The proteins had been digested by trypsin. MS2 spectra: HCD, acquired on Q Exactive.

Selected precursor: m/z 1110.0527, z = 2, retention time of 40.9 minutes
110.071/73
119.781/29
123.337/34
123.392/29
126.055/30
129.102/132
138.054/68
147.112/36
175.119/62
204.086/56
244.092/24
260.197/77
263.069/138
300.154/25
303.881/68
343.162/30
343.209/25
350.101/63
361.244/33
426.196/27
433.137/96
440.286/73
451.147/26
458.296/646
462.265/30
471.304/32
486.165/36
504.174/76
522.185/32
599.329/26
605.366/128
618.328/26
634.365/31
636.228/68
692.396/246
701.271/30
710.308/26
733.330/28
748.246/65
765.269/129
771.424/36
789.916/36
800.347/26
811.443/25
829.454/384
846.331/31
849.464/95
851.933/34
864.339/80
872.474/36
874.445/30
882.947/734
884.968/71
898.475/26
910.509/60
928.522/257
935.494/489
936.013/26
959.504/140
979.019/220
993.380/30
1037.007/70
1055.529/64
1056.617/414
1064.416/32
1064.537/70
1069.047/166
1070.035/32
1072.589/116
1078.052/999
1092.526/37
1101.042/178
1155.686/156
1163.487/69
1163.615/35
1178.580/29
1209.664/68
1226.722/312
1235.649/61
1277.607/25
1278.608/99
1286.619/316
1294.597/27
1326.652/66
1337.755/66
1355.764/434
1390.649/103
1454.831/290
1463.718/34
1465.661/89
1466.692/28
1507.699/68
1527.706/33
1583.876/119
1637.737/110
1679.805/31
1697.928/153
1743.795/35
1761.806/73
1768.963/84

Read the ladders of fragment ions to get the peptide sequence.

Precursor m/z = 1110.0527, charge = 2+, neutral mass = 2218.091 Da.

y ions in order from the C-terminus, measured from water plus a proton (19.018):
y1 147.112: +128.094 = K
y2 260.197: +113.085 = L/I
y3 361.244: +101.047 = T
y4 458.296: +97.052 = P
y5 605.366: +147.070 = F
y6 692.396: +87.030 = S
y7 829.454: +137.058 = H
y8 928.522: +99.068 = V
y9 1056.617: +128.095 = K
y10 1155.686: +99.069 = V
y11 1226.722: +71.036 = A
y12 1355.764: +129.042 = E
y13 1454.831: +99.067 = V
y14 1583.876: +129.045 = E
y15 1697.928: +114.052 = N
y16 1768.963: +71.035 = A
MH+ - last y ion: 450.14 = a gap that this step does not resolve

For the b series, read from the N-terminus and start from a proton (1.007):
b2 263.069: +262.062 = possibly D + M(+15.99), or M + M (order not shown)
b3 350.101: +87.032 = S
b4 451.147: +101.046 = T
b5 522.185: +71.038 = A
b6 636.228: +114.043 = N
b7 765.269: +129.041 = E
b8 864.339: +99.070 = V
b9 993.380: +129.041 = E
b10 1064.416: +71.036 = A
b11 1163.487: +99.071 = V
b13 1390.649: +227.162 = possibly K + V (order not shown)
b14 1527.706: +137.057 = H
b16 1761.806: +234.100 = possibly A + Y, or F + S, or H + P (order not shown)

Putting the steps together: [gap 262.062]STANEVEAVKVHSFPTLK. This is not a full sequence. Each L may be isoleucine.

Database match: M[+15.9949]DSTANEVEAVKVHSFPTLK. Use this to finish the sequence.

M[+15.9949]D weighs 262.062, for the gap of 262.062.
The whole peptide comes to 2218.094 Da, against 2218.091 measured.

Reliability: 0.99
Peak assignments:
1078.052,parent-CH4SO++
458.296,y4
1355.764,y12
1056.617,y9
829.454,y7
1226.722,y11
1454.831,y13
928.522,y8
692.396,y6
979.019,y18++
1101.042,parent-H2O++
1155.686,y10
1697.928,y15
263.069,b2
129.102,y1-H2O
765.269,b7
605.366,y5
1583.876,y14
1390.649,b13
433.137,b4-H2O
849.464,y15++
1768.963,y16
864.339,b8
260.197,y2
504.174,b5-H2O
440.286,y4-H2O
1761.806,b16
110.071,imm H
1037.007,b19++
1163.487,b11
636.228,b6
1326.652,b13-CH4SO
1337.755,y12-H2O
748.246,b7-NH3
350.101,b3
910.509,y8-H2O
147.112,y1
1743.795,b16-H2O
361.244,y3
1527.706,b14
522.185,b5
1064.416,b10
846.331,b8-H2O
993.380,b9
343.162,internal-NEV
701.271,b7-CH4SO
451.147,b4
300.154,internal-VEA
811.443,y7-H2O
244.092,internal-NE